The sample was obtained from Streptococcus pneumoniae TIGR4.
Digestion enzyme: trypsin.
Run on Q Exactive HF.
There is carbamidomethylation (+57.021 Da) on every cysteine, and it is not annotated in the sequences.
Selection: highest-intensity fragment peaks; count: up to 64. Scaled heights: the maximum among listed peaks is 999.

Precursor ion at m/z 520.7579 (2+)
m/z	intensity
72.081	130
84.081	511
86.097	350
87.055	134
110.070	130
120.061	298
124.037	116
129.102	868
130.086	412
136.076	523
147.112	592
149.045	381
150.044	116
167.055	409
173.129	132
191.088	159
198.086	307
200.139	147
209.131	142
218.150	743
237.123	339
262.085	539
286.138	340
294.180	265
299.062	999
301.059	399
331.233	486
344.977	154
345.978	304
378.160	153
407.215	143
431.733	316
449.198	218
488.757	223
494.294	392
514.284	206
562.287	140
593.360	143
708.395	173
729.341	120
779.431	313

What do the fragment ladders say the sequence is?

The precursor's neutral mass is 1039.501 Da, given m/z 520.7579 and charge 2+.

y fragments, read from the C-terminus, starting with one water and one proton (19.018):
y1 147.112: +128.094 = K
y2 218.150: +71.038 = A
y3 331.233: +113.083 = L/I
y4 494.294: +163.061 = Y
y5 593.360: +99.066 = V
y6 708.395: +115.035 = D
y7 779.431: +71.036 = A
From: last y ion; to: whole peptide (MH+); difference: 261.08 = perhaps C(+57.02) + T, or M(+15.99) + N (order unknown)

Combined: [261.08 Da]ADVYLAK. These steps give only the mass of each gap. I and L are not distinguished.

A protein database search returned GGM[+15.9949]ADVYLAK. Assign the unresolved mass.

The gap of 261.08 is GGM[+15.9949], calculated 261.078.
Total: 1039.501 Da calculated, 1039.501 Da from the precursor.

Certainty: high
Fragment ions: y1 at 147.11; y2 at 218.15; y3 at 331.23; y4 at 494.29; y5 at 593.36; y6 at 708.40; y7 at 779.43; b3 at 262.09; y1-H2O at 129.10; y1-NH3 at 130.09; y2-H2O at 200.14; b3-CH4SO at 198.09; a2 at 87.06; p-CH4SO²⁺ at 488.76; int(ADV) at 286.14; int(ADVY) at 449.20; imm. V at 72.08; imm. K-NH3 at 84.08; imm. L/I at 86.10; imm. Y at 136.08